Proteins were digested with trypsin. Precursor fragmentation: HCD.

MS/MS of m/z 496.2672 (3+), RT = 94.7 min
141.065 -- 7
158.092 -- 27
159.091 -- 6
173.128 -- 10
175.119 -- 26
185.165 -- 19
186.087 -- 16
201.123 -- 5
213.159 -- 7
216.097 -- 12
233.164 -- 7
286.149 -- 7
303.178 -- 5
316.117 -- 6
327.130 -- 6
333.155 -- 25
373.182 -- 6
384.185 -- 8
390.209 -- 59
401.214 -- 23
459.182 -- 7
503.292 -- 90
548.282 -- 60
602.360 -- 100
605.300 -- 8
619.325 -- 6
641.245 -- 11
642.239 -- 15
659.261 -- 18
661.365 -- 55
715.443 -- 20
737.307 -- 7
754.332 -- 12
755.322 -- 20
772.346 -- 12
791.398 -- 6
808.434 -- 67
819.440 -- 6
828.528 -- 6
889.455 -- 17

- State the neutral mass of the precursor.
  1485.780 Da, found by subtracting 1.00728 from the m/z and multiplying the difference by 3.

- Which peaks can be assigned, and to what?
    602.360 y5
  503.292 y4
  390.209 y3
  158.092 y1-NH3
  175.119 y1
  755.322 b7-NH3
  715.443 y6
  185.165 internal IV-CO
  659.261 b6
  642.239 b6-NH3
  772.346 b7
  216.097 b2
  754.332 b7-H2O
  641.245 b6-H2O
  173.128 internal IS-CO
  286.149 y2-NH3
  459.182 b4
  213.159 internal IV
  373.182 y3-NH3
  828.528 y7
  327.130 b3-NH3
  303.178 y2
  201.123 internal IS

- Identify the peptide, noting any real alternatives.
  NTQDAELIVISQR (99%)

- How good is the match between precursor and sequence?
  The theoretical value, m/z 496.2669, yields a relative error of +0.7 ppm.